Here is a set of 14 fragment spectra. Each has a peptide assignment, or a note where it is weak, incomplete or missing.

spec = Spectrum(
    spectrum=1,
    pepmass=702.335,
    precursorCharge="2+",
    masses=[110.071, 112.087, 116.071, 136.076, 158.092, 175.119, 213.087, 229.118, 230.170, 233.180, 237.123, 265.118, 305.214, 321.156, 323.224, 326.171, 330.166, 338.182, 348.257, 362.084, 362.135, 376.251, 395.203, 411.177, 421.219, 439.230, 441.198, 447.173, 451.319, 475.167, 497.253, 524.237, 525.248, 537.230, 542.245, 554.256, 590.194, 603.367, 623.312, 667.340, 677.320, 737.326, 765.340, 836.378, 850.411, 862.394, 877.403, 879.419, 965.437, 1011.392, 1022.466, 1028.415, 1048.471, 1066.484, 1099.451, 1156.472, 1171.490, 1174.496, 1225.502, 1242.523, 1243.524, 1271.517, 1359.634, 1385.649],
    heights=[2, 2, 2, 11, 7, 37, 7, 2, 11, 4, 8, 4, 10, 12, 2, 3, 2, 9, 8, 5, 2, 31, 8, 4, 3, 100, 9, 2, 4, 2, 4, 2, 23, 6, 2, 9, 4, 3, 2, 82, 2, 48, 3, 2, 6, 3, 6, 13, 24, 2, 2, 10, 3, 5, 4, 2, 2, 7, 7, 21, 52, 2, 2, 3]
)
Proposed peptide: [+304.2071]-AC[+45.9877]PDIDTYR
Probability correct: 0.90
What each peak is:
439.230 y3
667.340 y5
737.326 b4
175.119 y1
376.251 b1
965.437 b6
525.248 b2
879.419 y7
321.156 y2-17
136.076 immonium Y
305.214 tag ion
1028.415 y8
441.198 int. PDID
338.182 y2
554.256 y4
348.257 a1
237.123 int. TY-28
158.092 y1-17
213.087 int. PD
850.411 b5
537.230 y4-17
362.084 int. C[+45.9877]PD
1066.484 b7
265.118 int. TY
497.253 a2
1048.471 b7-18
862.394 y7-17
421.219 y3-18
765.340 y6-17
326.171 int. PDI
112.087 immonium R-17
229.118 int. DI
330.166 int. IDT
475.167 int. C[+45.9877]PDI
542.245 int. PDIDT
1011.392 y8-17

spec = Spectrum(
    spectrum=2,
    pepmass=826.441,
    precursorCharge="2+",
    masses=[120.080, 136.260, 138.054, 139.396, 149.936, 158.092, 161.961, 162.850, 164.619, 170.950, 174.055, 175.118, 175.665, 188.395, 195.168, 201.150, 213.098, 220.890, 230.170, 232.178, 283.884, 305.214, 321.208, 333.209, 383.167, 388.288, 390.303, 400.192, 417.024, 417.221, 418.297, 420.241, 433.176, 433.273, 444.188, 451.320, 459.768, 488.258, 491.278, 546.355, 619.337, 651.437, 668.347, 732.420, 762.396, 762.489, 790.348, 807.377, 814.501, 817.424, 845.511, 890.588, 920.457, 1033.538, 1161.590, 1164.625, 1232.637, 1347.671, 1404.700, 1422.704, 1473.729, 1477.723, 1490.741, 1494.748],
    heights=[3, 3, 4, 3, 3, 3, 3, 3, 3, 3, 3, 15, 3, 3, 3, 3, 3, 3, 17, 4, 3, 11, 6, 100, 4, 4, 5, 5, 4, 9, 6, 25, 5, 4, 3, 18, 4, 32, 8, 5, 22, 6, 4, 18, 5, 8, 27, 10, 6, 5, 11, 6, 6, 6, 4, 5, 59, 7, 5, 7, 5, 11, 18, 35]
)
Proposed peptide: (+304.21)-DAQILW(+3.99)EAGGQR
Probability correct: 0.90
What each peak is:
1232.637 y11
488.258 y5
790.348 y7-17
420.241 b1
619.337 b3
732.420 b4
175.118 y1
845.511 b5
305.214 tag ion
807.377 y7
417.221 y4
491.278 b2
920.457 y8
1033.538 y9
1164.625 b7
817.424 p-18^2
400.192 y4-17
1161.590 y10
158.092 y1-17

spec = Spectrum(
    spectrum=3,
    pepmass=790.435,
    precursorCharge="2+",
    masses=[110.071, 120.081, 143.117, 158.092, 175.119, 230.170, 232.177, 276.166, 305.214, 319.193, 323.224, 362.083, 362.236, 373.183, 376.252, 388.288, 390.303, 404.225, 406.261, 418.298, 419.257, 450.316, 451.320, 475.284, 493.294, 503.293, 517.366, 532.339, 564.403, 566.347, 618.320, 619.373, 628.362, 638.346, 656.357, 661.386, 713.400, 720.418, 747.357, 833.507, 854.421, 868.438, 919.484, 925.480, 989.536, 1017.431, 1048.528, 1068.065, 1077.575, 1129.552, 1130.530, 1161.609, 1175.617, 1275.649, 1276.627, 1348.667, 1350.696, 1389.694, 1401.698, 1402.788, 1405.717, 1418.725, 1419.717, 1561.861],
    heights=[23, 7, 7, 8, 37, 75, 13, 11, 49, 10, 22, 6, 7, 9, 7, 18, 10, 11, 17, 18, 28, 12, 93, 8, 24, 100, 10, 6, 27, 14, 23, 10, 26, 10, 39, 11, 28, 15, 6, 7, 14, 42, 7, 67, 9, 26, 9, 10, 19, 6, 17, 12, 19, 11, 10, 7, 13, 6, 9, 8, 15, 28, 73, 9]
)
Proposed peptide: (+304.21)-NLSTLEDLNTR
Probability correct: 0.99
What each peak is:
503.293 y4
305.214 tag ion
175.119 y1
419.257 b1
618.320 y5
1077.575 b7
720.418 b4
1161.609 y10
276.166 y2
619.373 b3
373.183 y3-17
1048.528 y9
158.092 y1-17
833.507 b5
532.339 b2
747.357 y6

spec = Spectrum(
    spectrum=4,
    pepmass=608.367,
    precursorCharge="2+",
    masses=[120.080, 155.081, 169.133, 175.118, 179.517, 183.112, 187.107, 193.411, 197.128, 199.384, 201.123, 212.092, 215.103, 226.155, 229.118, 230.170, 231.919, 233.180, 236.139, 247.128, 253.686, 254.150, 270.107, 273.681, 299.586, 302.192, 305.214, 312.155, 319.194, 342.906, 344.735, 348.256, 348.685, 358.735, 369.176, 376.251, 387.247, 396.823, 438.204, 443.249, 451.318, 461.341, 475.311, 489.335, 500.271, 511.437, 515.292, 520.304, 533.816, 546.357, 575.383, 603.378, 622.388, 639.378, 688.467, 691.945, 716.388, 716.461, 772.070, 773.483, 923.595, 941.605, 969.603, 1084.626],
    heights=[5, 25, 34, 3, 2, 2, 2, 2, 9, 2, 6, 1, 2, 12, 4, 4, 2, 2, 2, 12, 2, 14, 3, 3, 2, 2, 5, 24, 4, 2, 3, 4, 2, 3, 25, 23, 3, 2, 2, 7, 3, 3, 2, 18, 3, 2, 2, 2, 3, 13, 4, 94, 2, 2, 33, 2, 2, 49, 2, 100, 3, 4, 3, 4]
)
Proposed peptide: (+304.21)-ALGGIGPVDL
Probability correct: 0.99
What each peak is:
773.483 b6
603.378 b4
716.461 b5
169.133 int. PV-28
688.467 a5
155.081 int. GP
369.176 int. GPVD
312.155 int. PVD
376.251 b1
489.335 b2
254.150 int. GPV
546.357 b3
247.128 y2
197.128 int. PV
443.249 y4
305.214 tag ion
348.256 a1
941.605 a8
1084.626 b9
575.383 a4
229.118 y2-18
500.271 y5
969.603 b8
461.341 a2
187.107 int. VD-28
215.103 int. VD

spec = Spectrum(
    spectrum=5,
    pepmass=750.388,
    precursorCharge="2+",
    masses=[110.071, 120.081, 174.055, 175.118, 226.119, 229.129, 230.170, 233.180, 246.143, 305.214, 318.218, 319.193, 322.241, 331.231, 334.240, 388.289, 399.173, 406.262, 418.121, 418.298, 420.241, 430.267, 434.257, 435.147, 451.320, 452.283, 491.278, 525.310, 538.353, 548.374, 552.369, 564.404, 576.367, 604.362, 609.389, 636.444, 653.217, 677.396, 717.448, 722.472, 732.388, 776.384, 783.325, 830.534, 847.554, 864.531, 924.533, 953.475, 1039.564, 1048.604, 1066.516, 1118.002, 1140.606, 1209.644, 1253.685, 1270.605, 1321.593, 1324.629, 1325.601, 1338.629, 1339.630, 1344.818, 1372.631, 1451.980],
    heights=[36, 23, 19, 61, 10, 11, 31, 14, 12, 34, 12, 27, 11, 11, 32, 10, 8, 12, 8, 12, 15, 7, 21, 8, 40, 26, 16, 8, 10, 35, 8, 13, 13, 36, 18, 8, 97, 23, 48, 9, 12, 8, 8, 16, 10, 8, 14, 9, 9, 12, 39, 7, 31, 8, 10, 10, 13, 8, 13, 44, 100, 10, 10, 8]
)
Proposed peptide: [+304.2071]-EGLLLW[+31.9898]C[+45.9877]QR
Probability correct: 0.40
What each peak is:
653.217 y4-17
175.118 y1
717.448 b4
1066.516 y8
604.362 b3
305.214 tag ion
434.257 b1
830.534 b5
491.278 b2
576.367 a3
406.262 a1
1048.604 b6
435.147 y3-17
783.325 y5

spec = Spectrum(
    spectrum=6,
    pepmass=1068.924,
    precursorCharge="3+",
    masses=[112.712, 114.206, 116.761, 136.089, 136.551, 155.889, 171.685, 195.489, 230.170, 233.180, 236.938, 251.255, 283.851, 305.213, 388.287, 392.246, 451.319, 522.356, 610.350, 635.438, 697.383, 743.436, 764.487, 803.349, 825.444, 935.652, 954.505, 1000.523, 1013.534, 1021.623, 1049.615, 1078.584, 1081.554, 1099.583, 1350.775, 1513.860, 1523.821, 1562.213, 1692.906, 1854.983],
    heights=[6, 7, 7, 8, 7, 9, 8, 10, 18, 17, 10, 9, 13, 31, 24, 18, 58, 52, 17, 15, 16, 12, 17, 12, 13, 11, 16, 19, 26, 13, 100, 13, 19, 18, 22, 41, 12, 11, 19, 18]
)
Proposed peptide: (+304.21)-SFASQQQK(+304.21)PEDSTIPSTELAK(+304.21)
Probability correct: 0.99
What each peak is:
1049.615 y7
451.319 y1
522.356 y2
1513.860 b8
305.213 tag ion
1350.775 y10
1081.554 b7
1854.983 b11
392.246 b1
764.487 y4
610.350 b3
697.383 b4
635.438 y3
1078.584 b14^2
825.444 b5

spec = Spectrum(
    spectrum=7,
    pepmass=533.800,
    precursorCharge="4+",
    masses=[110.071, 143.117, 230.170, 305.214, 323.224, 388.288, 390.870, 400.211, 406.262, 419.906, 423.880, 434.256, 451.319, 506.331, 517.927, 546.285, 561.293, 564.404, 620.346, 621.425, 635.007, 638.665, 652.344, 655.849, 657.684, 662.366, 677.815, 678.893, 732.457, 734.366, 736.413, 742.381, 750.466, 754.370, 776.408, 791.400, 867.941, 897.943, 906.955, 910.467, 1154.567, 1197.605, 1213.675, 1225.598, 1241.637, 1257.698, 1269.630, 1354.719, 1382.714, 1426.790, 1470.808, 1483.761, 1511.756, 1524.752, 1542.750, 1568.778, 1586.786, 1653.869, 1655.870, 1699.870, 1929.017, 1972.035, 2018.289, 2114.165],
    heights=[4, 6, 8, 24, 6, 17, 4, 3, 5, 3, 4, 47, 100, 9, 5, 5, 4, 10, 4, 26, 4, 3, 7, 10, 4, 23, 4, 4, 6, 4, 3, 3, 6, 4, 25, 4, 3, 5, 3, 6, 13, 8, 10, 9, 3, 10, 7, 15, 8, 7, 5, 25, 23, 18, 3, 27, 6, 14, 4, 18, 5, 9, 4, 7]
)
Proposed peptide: not identified

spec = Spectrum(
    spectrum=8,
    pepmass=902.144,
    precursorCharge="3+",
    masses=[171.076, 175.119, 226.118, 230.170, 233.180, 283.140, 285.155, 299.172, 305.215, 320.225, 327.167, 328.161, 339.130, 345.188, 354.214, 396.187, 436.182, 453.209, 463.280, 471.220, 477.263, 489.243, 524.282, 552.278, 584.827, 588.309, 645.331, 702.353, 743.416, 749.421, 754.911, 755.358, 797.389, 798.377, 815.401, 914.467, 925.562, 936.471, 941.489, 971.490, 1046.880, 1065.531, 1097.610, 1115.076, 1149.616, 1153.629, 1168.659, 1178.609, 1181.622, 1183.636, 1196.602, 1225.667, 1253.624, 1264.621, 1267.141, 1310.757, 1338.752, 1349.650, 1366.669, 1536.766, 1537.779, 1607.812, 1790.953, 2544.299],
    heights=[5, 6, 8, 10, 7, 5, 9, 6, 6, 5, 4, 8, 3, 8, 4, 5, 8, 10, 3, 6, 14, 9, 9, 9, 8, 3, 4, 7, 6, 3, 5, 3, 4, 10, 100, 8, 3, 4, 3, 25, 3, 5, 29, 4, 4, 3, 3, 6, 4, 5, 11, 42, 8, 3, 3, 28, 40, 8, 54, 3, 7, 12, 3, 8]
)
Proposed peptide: unassigned

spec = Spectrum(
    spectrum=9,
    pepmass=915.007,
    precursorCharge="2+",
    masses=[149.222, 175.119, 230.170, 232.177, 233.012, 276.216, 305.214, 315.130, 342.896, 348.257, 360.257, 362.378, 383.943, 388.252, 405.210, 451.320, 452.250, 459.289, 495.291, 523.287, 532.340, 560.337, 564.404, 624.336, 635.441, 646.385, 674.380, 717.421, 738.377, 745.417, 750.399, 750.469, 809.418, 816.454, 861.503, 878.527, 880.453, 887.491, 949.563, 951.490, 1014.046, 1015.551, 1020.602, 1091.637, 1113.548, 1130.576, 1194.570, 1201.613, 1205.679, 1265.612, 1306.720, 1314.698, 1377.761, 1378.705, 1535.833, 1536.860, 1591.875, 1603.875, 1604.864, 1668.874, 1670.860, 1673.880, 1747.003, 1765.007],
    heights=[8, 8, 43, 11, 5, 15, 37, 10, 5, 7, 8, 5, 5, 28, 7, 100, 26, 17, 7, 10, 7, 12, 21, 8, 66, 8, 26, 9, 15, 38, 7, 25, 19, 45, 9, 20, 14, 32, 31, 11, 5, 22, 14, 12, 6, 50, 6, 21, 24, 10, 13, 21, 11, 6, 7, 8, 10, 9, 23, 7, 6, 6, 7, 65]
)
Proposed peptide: (+304.21)-M(+15.99)ATNAAAQN(+0.98)AIK(+304.21)
Probability correct: 0.99
What each peak is:
451.320 y1
635.441 y3
1130.576 b9-64
816.454 b6-64
745.417 b5-64
305.214 tag ion
887.491 b7-64
949.563 y6
452.250 b1
674.380 b4-64
750.469 y4
1205.679 y9
1015.551 b8-64
564.404 y2
1314.698 b11-64
1201.613 b10-64
878.527 y5
809.418 b5
459.289 b2-64
738.377 b4
880.453 b6
1020.602 y7
1306.720 y10
560.337 b3-64
1091.637 y8
1377.761 y11
951.490 b7
523.287 b2
315.130 int. AQN(+0.98)
1265.612 b10
861.503 y5-17
624.336 b3
495.291 a2
1378.705 b11
1194.570 b9

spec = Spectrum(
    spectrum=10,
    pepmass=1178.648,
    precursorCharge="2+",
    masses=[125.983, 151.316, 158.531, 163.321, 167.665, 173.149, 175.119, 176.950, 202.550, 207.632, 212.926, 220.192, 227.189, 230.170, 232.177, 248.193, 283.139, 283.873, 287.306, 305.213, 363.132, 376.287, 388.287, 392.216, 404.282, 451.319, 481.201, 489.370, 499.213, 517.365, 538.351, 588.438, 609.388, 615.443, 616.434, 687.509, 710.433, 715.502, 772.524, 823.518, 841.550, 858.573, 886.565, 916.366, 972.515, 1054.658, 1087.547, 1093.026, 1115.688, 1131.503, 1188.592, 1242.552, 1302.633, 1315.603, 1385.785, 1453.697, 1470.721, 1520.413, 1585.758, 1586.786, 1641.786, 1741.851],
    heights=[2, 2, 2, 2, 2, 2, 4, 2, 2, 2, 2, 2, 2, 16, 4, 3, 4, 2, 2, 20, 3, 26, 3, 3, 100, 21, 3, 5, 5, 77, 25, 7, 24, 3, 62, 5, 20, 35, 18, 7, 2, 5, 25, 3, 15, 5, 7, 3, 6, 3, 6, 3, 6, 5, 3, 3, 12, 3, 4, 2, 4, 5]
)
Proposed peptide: [+304.2071]-VIVVGNPANTN[+0.9840]C[+45.9877]LTASK[+304.2071]
Probability correct: 0.90
What each peak is:
404.282 b1
517.365 b2
616.434 b3
715.502 b4
376.287 a1
538.351 y2
886.565 b6
609.388 y3
451.319 y1
710.433 y4
305.213 tag ion
772.524 b5
972.515 y6
1470.721 y11
1087.547 y7
588.438 a3
823.518 y5
1302.633 y9
1188.592 y8
499.213 int. PANTN[+0.9840]
858.573 a6
687.509 a4
1054.658 b8
489.370 a2
283.139 int. NPA
1641.786 y13
1453.697 y11-17

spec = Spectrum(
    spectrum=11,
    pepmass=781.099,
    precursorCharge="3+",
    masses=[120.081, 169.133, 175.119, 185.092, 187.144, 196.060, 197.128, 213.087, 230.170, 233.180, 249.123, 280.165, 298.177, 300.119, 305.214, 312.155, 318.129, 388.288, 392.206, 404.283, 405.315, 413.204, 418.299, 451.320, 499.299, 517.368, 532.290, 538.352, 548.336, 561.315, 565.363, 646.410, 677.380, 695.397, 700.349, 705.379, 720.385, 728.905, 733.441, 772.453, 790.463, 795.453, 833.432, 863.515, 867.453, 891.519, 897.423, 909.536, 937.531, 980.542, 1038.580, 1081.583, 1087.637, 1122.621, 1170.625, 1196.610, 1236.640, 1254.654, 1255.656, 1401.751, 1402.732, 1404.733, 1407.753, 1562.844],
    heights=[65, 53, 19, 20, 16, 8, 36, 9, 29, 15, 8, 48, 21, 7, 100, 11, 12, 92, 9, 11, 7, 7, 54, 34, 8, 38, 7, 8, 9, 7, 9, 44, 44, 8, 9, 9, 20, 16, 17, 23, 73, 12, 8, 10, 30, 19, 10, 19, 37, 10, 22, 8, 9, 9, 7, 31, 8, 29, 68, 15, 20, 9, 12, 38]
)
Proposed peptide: (+304.21)-LVESGFTTDPVTIEN(-17.03)K(+304.21)
Probability correct: 0.55
What each peak is:
305.214 tag ion
790.463 b5
120.081 immonium F
418.299 b1
280.165 int. PVT-18
646.410 b3
677.380 y3
517.368 b2
937.531 b6
451.320 y1
1254.654 b9
772.453 b5-18
1038.580 b7
298.177 int. PVT
909.536 a6
891.519 y5
733.441 b4
318.129 int. TTD
312.155 int. DPV
548.336 y2
1087.637 y7
1236.640 b9-18
300.119 int. TTD-18
413.204 int. TDPV

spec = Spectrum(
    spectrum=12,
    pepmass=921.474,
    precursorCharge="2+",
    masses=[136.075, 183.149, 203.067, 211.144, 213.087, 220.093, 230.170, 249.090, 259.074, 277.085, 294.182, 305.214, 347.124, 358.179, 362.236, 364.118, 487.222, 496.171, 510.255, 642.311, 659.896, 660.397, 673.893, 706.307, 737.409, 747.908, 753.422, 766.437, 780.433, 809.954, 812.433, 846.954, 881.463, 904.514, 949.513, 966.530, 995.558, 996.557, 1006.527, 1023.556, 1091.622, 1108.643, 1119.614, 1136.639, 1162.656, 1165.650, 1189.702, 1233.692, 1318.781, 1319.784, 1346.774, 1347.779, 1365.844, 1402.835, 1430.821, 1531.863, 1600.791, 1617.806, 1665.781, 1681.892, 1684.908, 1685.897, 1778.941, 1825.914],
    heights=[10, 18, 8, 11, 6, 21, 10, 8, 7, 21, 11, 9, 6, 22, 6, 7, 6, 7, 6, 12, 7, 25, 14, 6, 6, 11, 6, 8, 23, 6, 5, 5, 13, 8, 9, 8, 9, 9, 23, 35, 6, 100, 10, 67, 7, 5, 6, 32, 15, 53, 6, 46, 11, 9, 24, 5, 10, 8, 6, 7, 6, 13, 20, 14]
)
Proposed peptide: (+304.21)-YREVNGLPIM(+15.99)ESN
Probability correct: 0.99
What each peak is:
1108.643 a7
1136.639 b7
1023.556 b6
1233.692 b8
1006.527 b6-17
358.179 int. PIM(+15.99)
220.093 y2
1318.781 a9
673.893 b9^2
642.311 y6-64
136.075 immonium Y
1119.614 b7-17
996.557 a6 iso1
949.513 b5-17
305.214 tag ion
995.558 a6
966.530 b5
203.067 y2-17
496.171 y4
364.118 int. M(+15.99)ES
1346.774 b9
753.422 b3
706.307 y6
487.222 int. PIM(+15.99)E

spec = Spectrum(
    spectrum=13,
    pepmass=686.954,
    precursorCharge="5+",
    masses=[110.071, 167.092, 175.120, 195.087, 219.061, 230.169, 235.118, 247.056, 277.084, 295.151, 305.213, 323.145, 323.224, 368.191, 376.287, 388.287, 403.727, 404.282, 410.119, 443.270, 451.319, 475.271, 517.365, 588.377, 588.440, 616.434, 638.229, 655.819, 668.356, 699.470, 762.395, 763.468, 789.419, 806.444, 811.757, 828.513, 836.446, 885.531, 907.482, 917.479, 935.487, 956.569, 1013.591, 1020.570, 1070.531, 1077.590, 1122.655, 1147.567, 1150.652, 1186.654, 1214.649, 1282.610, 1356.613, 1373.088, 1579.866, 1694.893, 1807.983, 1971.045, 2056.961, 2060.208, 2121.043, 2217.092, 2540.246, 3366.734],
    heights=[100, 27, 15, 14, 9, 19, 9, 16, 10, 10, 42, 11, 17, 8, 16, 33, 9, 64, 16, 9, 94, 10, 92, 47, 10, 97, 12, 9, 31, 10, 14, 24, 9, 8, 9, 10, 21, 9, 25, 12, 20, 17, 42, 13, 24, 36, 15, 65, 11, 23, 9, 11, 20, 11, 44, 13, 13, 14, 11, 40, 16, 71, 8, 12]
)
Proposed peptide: [+304.2071]-VLVM[+15.9949]EGAGHPC[+45.9877]YLDK[+304.2071]PDEW[+31.9898]HK[+304.2071]
Probability correct: 0.40
What each peak is:
110.071 immonium H
616.434 b3
451.319 y1
517.365 b2
2217.092 y12
1147.567 y6
404.282 b1
588.377 y2
1579.866 y7
305.213 tag ion
1013.591 b8-64
1077.590 b8
167.092 int. GH-28
763.468 b4
1070.531 int. PC[+45.9877]YLDK[+304.2071]
1186.654 a9
935.487 y4
956.569 b7-64
410.119 int. PC[+45.9877]Y
247.056 int. PC[+45.9877]
376.287 a1
195.087 int. GH
1971.045 y10
1807.983 y9
1694.893 y8
1020.570 b7
638.229 int. PC[+45.9877]YLD
917.479 y4-18
1150.652 b9-64
323.145 int. GAGH
828.513 b5-64
699.470 b4-64
588.440 a3
277.084 int. M[+15.9949]E
1214.649 b9
403.727 y3^2
235.118 int. HP
789.419 y3-17
885.531 b6-64
219.061 int. PC[+45.9877]-28
806.444 y3

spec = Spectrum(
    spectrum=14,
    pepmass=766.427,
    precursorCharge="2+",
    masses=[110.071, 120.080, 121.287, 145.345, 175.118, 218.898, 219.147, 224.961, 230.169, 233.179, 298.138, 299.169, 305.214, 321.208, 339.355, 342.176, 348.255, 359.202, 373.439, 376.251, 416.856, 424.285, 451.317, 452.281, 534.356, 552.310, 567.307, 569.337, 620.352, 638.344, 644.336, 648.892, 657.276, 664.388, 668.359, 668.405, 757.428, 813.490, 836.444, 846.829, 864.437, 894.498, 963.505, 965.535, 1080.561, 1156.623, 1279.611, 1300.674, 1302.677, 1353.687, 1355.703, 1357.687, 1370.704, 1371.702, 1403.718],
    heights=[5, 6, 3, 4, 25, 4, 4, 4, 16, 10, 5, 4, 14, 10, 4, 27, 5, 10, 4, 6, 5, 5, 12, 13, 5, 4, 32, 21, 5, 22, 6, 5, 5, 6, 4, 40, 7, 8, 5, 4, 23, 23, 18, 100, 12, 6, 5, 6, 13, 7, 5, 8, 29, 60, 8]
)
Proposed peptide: (+304.21)-FDAPEVPLPSR
Probability correct: 0.99
What each peak is:
965.535 y9
668.405 y6
567.307 b2
342.176 y3-17
175.118 y1
864.437 b5
894.498 y8
638.344 b3
569.337 y5
963.505 b6
305.214 tag ion
452.281 b1
1080.561 y10
359.202 y3
120.080 immonium F
836.444 a5
298.138 int. APE
424.285 a1
552.310 y5-17

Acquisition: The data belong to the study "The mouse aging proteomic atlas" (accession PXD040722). The sample is from Mus musculus. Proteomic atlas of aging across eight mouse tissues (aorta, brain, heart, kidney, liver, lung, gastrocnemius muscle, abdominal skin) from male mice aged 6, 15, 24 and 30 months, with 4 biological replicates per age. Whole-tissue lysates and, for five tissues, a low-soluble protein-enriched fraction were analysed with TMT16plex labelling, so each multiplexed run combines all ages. The digestion used trypsin. Instrument for these spectra: Orbitrap Fusion Lumos.